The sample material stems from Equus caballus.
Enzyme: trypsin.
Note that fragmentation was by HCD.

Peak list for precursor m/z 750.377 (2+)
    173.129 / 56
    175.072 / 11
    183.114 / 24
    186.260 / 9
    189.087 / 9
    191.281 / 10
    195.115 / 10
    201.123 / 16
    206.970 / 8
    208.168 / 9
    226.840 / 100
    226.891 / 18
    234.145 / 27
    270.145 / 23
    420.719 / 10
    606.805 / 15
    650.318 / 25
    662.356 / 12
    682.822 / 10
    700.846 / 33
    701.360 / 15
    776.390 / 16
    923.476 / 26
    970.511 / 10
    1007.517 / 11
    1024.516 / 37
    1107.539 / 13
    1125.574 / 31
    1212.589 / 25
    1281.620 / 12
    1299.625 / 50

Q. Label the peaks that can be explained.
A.
* 234.145 = y2
* 662.356 = y7
* 776.390 = y8
* 923.476 = y9
* 1024.516 = y10
* 1125.574 = y11
* 1212.589 = y12
* 606.805 = y12^2+
* 1299.625 = y13
* 650.318 = y13^2+
* 700.846 = y14^2+
* 201.123 = b2
* 1107.539 = y11-H2O
* 1281.620 = y13-H2O
* 183.114 = b2-H2O
* 270.145 = b3-H2O
* 173.129 = a2
* 175.072 = int(SS)
* 189.087 = int(TS)

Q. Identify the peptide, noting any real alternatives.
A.
#1 VTSSTTFNRGGSASK (99%)